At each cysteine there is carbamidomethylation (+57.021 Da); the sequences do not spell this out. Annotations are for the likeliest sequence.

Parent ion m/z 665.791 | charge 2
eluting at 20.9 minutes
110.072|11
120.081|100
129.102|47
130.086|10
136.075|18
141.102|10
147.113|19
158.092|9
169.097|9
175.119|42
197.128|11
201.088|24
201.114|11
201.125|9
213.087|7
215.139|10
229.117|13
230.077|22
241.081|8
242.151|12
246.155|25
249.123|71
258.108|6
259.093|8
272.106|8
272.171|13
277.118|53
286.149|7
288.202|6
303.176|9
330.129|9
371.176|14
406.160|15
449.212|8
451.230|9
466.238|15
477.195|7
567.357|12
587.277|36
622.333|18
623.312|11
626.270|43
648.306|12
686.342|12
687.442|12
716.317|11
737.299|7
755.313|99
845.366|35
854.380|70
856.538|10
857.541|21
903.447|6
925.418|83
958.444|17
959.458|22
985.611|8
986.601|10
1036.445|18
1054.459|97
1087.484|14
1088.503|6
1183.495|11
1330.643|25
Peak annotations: {"y1 +R": 175.119, "y2 +Q": 303.176, "y3 +Y": 466.238, "y4 +C": 626.270, "y5 +E": 755.313, "y6 +V": 854.380, "y7 +A": 925.418, "y8 +E": 1054.459, "y9 +E": 1183.495, "b2 +FE": 277.118, "b3 +E": 406.160, "b4 +A": 477.195, "y1-NH3": 158.092, "y2-NH3": 286.149, "y3-NH3": 449.212, "y5-H2O": 737.299, "y8-H2O": 1036.445, "a2": 249.123, "int. EA": 201.088, "int. VE-CO": 201.125, "int. VE": 229.117, "int. EE-H2O": 241.081, "int. EE": 259.093, "int. EEA": 330.129, "imm(F)": 120.081, "imm(Y)": 136.075}
Peptide call: FEEAVECYQR - confident, 99%
Chemical formula: C57H83N15O20S | Monoisotopic mass: 1329.5660 Da | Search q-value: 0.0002 | Organism: Apis mellifera | Residues whose order the peaks leave open: none

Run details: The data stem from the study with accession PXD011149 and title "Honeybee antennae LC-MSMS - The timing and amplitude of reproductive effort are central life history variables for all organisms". Sample source (organism): Apis mellifera. Cleaved with trypsin. The mass spectrometer used for acquisition was Q Exactive.